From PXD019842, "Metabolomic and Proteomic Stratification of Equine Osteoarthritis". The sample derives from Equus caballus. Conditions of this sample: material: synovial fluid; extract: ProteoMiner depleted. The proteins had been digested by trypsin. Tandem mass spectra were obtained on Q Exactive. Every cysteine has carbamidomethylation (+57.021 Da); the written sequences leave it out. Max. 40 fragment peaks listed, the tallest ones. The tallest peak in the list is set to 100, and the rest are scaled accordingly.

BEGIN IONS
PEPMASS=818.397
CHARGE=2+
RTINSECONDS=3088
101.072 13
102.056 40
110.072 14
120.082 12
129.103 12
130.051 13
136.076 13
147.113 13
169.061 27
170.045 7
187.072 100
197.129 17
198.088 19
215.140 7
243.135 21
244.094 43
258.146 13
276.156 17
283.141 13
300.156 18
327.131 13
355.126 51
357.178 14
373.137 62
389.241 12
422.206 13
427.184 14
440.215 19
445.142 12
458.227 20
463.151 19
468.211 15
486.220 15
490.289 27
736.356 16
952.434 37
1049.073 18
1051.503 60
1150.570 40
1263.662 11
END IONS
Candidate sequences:
  EGGEIVVTDMDTIEK, 0.99
Theoretical neutral mass: 1634.7709 Da | Intensity explained: 79% | Cleavages seen: 11 of 14 | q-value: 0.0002 | Neutral mass: 1634.779 Da
Peaks accounted for: 147.113: y1, 276.156: y2, 389.241: y3, 490.289: y4, 736.356: y6, 952.434: y8, 1051.503: y9, 1150.570: y10, 1263.662: y11, 187.072: b2, 244.094: b3, 373.137: b4, 486.220: b5, 129.103: y1-H2O, 258.146: y2-H2O, 169.061: b2-H2O, 355.126: b4-H2O, 468.211: b5-H2O, 102.056: a1, 458.227: a5, 197.129: TI-H2O internal, 215.140: TI internal, 243.135: EI internal, 300.156: GEI internal, 357.178: GGEI internal, 463.151: TDMD internal